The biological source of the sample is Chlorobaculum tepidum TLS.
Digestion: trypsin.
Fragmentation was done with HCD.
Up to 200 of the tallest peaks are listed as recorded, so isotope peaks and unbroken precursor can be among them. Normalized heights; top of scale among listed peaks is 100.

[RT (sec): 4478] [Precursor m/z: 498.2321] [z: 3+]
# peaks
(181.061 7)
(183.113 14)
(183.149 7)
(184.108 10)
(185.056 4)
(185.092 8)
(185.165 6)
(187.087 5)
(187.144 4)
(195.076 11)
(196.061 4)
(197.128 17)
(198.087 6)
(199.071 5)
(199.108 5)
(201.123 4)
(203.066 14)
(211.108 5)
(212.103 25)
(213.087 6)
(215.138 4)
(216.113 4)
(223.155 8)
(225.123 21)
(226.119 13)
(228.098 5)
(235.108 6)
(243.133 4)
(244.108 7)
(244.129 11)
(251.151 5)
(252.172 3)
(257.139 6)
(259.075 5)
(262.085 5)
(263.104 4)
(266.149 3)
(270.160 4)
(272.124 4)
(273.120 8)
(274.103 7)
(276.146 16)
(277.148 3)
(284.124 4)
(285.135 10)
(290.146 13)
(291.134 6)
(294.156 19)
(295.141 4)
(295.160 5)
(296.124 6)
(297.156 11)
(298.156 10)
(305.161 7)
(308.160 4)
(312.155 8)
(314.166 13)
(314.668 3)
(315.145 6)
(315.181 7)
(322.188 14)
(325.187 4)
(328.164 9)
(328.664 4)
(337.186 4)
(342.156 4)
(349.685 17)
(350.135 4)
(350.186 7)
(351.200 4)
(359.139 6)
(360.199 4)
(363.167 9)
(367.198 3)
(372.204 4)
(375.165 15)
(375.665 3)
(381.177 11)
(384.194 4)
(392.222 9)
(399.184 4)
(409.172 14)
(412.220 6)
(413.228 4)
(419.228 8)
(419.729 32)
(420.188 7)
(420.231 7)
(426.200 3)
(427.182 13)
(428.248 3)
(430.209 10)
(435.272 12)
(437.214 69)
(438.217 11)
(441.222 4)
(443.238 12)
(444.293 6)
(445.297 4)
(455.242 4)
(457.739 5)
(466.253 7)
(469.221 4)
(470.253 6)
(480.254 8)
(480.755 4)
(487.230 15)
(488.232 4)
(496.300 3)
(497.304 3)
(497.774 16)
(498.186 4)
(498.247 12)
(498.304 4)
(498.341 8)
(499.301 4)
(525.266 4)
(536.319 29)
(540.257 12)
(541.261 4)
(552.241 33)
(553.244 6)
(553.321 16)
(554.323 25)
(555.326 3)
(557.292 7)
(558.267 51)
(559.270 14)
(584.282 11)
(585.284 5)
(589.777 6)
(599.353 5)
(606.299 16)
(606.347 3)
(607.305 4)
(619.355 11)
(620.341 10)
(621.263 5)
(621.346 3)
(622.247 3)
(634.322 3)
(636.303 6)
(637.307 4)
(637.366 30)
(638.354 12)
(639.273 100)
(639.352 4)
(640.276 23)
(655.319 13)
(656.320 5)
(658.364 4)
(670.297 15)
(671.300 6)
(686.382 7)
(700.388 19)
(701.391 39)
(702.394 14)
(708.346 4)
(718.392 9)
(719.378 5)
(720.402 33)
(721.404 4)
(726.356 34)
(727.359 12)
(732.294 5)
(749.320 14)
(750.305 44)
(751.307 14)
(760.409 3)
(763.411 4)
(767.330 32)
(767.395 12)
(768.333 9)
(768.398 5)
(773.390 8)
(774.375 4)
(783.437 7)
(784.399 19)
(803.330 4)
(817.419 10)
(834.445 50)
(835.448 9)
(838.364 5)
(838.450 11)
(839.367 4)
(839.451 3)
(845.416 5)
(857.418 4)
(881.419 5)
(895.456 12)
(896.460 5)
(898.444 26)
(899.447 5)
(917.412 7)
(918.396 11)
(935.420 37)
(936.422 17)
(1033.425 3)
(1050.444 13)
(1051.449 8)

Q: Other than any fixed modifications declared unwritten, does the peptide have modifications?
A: None to report.

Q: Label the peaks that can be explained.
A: 290.146 y2 +DR, 437.214 y3 +F, 552.241 y4 +D, 639.273 y5 +S, 767.330 y6 +Q, 838.364 y7 +A, 935.420 y8 +P, 1050.444 y9 +D, 589.777 y10++ +K, 315.145 b3 +AGW, 443.238 b4 +K, 558.267 b5 +D, 655.319 b6 +P, 328.164 b6++, 726.356 b7 +A, 273.120 y2-NH3, 420.188 y3-NH3, 621.263 y5-H2O, 622.247 y5-NH3, 749.320 y6-H2O, 750.305 y6-NH3, 375.165 y6-H2O++, 917.412 y8-H2O, 918.396 y8-NH3, 1033.425 y9-NH3, 540.257 b5-H2O, 708.346 b7-H2O, 284.124 int(DPA), 297.156 int(PAQ), 350.135 int(SDF), 372.204 int(GWK), 412.220 int(KDPA), 430.209 int(WKD), 487.230 int(GWKD), 328.664 b6++ isotope, 375.665 y6-H2O++ isotope, 438.217 y3 isotope, 488.232 int(GWKD) isotope, 541.261 b5-H2O isotope, 553.244 y4 isotope, 559.270 b5 isotope, 640.276 y5 isotope, 656.320 b6 isotope, 727.359 b7 isotope, 751.307 y6-NH3 isotope, 768.333 y6 isotope, 839.367 y7 isotope, 936.422 y8 isotope, 1051.449 y9 isotope

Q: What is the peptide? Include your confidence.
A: AGWKDPAQSDFDR
Posterior probability: 99%